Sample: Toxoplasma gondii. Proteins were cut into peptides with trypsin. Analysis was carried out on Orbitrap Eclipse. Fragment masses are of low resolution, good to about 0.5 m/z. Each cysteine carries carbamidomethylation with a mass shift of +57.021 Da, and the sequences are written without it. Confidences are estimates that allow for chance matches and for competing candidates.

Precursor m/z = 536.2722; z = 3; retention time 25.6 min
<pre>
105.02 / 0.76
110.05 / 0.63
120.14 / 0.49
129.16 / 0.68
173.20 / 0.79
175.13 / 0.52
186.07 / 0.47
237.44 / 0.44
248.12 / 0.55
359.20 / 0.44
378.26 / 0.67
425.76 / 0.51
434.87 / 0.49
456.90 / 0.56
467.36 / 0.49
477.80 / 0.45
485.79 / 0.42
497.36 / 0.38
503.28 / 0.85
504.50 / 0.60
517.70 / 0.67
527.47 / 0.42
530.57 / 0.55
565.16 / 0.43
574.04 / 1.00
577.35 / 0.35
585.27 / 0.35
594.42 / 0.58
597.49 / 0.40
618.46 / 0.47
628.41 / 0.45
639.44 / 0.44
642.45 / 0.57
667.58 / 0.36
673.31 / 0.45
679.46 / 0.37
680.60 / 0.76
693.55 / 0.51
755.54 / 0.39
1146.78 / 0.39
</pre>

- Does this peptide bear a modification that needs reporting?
  No, nothing to report.

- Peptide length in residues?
  It contains 13 residues.

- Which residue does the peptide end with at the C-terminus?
  Arginine (R).

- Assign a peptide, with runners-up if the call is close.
  SCNVYDIHTTIKR
Match probability: 0.99

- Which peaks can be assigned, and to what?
  574.04 is y9++ | 680.60 is y11++ | 378.26 is y6++ | 110.05 is immonium H | 248.12 is b2 | 530.57 is p-H2O+++ | 175.13 is y1 | 434.87 is y7++ | 618.46 is y5 | 755.54 is y6 | 1146.78 is y9